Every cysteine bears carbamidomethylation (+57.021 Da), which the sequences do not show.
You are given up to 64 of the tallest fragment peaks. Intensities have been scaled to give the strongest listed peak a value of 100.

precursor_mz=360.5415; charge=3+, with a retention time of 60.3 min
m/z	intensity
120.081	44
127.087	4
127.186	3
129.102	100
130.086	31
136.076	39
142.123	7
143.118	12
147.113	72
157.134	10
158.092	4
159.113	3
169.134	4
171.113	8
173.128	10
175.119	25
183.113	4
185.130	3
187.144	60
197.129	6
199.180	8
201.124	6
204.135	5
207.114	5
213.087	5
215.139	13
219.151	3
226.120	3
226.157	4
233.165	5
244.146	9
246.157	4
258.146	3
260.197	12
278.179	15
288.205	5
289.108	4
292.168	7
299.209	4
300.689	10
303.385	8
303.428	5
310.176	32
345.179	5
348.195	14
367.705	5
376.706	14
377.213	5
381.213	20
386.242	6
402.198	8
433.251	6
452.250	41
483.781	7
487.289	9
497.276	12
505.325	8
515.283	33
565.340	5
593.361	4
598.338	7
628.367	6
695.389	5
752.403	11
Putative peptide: TDKGLIAAYK (99%)
PTMs: none
Calculated mass: 1078.6023 Da
Intensity explained: 51%
Cleavages seen: 7 of 9
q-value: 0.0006
Source protein: Semaphorin-5B (Sema5b, A0A2B4SZG8)
Protein positions: 429-438
Order taken from the database: T1-K3
Peaks accounted for: y1 147.113, y2 310.176, y3 381.213, y4 452.250, y5 565.340, b3 345.179, b4 402.198, b5 515.283, b5 2+ 258.146, b6 628.367, y1-H2O 129.102, y1-NH3 130.086, y2-H2O 292.168, b5-H2O 497.276, b8-NH3 2+ 377.213, a5 487.289, int(KGL) 299.209, imm Y 136.076

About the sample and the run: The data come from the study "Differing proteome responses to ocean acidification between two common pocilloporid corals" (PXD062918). Species sampled: Stylophora pistillata. Experimental condition: material: whole body tissue; treatment: seawater pCO2 ~480 ppm (control); time: 62 days; medium: seawater at 28 C; method: Q Exactive HF, label-free. The sample was digested using trypsin. Fragmentation: HCD.